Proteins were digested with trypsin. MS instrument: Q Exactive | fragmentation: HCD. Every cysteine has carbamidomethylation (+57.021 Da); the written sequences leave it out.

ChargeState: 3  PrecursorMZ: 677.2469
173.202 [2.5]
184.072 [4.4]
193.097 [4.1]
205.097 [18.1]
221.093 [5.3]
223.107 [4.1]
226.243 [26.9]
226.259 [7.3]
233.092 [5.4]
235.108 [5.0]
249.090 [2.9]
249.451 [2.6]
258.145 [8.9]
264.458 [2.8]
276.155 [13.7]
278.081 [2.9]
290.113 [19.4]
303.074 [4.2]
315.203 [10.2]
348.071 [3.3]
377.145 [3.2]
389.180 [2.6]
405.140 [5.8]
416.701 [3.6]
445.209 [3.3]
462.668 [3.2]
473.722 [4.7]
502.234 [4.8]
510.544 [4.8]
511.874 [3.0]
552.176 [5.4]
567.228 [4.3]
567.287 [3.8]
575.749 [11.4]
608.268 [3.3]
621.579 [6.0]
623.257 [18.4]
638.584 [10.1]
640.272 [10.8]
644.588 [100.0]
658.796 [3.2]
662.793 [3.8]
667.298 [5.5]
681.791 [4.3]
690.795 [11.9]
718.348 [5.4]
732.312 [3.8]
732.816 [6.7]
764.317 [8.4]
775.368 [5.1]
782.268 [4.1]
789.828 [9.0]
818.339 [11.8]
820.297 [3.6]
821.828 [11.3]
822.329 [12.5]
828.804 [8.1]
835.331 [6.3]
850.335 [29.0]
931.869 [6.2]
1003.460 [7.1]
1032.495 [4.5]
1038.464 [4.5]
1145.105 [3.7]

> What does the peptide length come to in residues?
Length: 20 residues.

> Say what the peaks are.
| m/z | ion |
|---|---|
| 276.155 | y2 |
| 718.348 | y7 |
| 775.368 | y8 |
| 416.701 | y9++ |
| 445.209 | y10++ |
| 473.722 | y11++ |
| 1003.460 | y12 |
| 502.234 | y12++ |
| 575.749 | y13++ |
| 640.272 | y14++ |
| 690.795 | y15++ |
| 764.317 | y16++ |
| 821.828 | y17++ |
| 850.335 | y18++ |
| 567.228 | y18+++ |
| 931.869 | y19++ |
| 621.579 | y19+++ |
| 258.145 | y2-H2O |
| 658.796 | y15-CH4SO++ |
| 681.791 | y15-H2O++ |
| 732.312 | y16-CH4SO++ |
| 789.828 | y17-CH4SO++ |
| 818.339 | y18-CH4SO++ |
| 233.092 | b2-H3PO4 |
| 290.113 | b3-H3PO4 |
| 405.140 | b4-H3PO4 |
| 552.176 | b5-H3PO4 |
| 782.268 | b7-H3PO4 |
| 828.804 | b18-H3PO4++ |
| 303.074 | a2 |
| 644.588 | precursor-H3PO4+++ |
| 193.097 | YG-CO internal |
| 221.093 | YG internal |
| 249.090 | M(ox)T internal |
| 732.816 | y16-CH4SO++ M+1 |
| 822.329 | y17++ M+1 |

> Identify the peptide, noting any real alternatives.
S(ph)YGDM(ox)TEM(ox)GGGGGGGGRDEK - 0.99